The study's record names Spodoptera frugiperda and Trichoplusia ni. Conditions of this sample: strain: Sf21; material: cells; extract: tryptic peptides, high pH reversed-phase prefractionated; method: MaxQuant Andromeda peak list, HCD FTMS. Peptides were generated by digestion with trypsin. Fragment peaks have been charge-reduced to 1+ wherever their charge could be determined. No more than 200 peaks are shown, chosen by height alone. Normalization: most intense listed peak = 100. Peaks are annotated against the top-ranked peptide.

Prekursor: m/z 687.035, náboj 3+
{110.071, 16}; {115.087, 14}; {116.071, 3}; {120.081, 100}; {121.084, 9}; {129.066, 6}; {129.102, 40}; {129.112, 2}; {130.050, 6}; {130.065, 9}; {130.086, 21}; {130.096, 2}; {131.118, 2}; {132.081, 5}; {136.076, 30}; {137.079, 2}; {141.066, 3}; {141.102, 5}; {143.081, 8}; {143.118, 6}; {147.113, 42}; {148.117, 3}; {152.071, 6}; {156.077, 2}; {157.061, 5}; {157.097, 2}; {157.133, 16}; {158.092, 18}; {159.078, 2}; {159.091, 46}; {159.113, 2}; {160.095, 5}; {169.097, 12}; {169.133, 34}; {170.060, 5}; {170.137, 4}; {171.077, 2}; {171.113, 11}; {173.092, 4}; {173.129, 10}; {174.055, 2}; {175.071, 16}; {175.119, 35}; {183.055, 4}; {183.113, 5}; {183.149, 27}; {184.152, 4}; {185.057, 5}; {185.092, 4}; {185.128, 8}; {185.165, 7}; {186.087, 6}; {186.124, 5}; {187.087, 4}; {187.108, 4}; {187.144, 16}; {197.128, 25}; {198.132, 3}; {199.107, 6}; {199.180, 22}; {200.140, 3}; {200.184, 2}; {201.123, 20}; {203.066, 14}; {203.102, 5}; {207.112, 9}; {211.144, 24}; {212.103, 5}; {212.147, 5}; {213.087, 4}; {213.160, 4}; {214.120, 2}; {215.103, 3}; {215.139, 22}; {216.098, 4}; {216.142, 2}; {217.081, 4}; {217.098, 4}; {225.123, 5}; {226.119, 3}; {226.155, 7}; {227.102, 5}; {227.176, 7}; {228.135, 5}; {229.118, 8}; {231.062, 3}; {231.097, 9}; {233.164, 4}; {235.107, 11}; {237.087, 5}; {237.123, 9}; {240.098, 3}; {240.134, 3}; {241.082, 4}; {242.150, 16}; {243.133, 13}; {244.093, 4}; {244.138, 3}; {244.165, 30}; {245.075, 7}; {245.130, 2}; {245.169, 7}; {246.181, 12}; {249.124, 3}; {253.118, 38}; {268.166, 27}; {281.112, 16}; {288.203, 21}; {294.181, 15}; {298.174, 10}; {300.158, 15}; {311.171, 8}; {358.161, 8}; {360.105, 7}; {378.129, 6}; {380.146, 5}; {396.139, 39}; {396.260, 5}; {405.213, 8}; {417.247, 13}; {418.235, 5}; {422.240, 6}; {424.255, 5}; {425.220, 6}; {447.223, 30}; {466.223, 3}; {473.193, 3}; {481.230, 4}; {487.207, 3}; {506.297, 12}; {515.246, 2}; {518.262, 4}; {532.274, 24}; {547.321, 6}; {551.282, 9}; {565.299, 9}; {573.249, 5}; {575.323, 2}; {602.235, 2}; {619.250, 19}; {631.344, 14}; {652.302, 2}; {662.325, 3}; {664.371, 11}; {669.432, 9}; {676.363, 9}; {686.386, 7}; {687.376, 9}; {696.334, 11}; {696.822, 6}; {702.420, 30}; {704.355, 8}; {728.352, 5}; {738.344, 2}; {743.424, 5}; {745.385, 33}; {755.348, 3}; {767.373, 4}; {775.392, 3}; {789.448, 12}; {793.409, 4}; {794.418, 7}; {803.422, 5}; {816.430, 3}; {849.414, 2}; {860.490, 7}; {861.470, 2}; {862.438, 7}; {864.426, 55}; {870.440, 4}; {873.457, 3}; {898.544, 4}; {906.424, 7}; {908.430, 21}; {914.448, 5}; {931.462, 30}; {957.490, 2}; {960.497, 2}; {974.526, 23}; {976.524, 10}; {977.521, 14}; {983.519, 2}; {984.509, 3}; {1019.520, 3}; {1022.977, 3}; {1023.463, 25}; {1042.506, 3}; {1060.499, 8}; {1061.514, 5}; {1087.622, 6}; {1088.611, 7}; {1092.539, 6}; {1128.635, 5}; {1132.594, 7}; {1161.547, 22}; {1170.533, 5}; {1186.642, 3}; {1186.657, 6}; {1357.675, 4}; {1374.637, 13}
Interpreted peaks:
- 175.119: y1
- 288.203: y2
- 417.247: y3
- 532.274: y4
- 631.344: y5
- 745.385: y6
- 931.462: y7
- 1060.499: y8
- 1161.547: y9
- 1357.675: y11
- 506.297: b4
- 702.420: b6
- 898.544: b8
- 1128.635: b10
- 158.092: y1-NH3
- 515.246: y4-NH3
- 728.352: y6-NH3
- 914.448: y7-NH3
- 1042.506: y8-H2O
- 957.490: y16-NH3 2+
- 294.181: internal PVP
- 298.174: internal PVT
- 358.161: internal DEL
- 129.112: immonium R
- 136.076: immonium Y
- 159.091: immonium W
- 137.079: immonium Y isotope
- 160.095: immonium W isotope
Suggested sequence: KLTYPVPVTEWNVDELR
ID confidence: 99%
Elemental formula: C95H147N23O28 | Matched intensity: 20% | Bonds covered: 11 of 16 | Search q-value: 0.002 | Measured neutral mass: 2058.083 Da | Order taken from the database: K1-Y4, P5-V6, P7-V8